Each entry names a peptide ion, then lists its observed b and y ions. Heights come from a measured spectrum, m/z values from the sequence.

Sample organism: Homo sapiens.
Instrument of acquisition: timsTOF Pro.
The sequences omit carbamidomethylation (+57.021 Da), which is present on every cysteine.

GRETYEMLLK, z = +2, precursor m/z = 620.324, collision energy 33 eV
980.451 | 100 (b8)
867.367 | 84 (b7)
444.220 | 63 (b4)
736.326 | 51 (b6)
607.283 | 47 (b5)
260.197 | 46 (y2)
504.321 | 29 (y4)
373.281 | 29 (y3)
796.427 | 19 (y6)
897.475 | 19 (y7)
1093.535 | 16 (b9)
1026.518 | 15 (y8)

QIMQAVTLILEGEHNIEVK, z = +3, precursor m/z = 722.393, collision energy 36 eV
602.351 | 100 (y5)
584.304 | 87 (y10^2)
242.150 | 61 (b2)
782.414 | 53 (b14^2)
370.208 | 44 (y6^2)
1167.600 | 43 (y10)
925.474 | 40 (y8)
246.181 | 40 (y2)
697.388 | 39 (y12^2)
739.410 | 39 (y6)
373.190 | 38 (b3)
832.965 | 37 (y15^2)
896.994 | 36 (y16^2)
463.241 | 34 (y8^2)
962.514 | 34 (y17^2)
868.452 | 33 (y7)
640.846 | 31 (y11^2)
772.402 | 29 (b7)
375.224 | 28 (y3)
527.762 | 28 (y9^2)
960.498 | 21 (b17^2)
747.912 | 18 (y13^2)
1054.516 | 11 (y9)
671.354 | 10 (b6)
797.446 | 9 (y14^2)
998.570 | 9 (b9)
572.286 | 8 (b5)
1280.684 | 8 (y11)

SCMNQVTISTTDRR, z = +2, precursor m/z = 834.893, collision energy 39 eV
493.153 | 100 (b4)
720.280 | 100 (b6)
949.506 | 81 (y8)
331.220 | 70 (y2)
1338.566 | 57 (b12)
379.110 | 47 (b3)
848.458 | 43 (y7)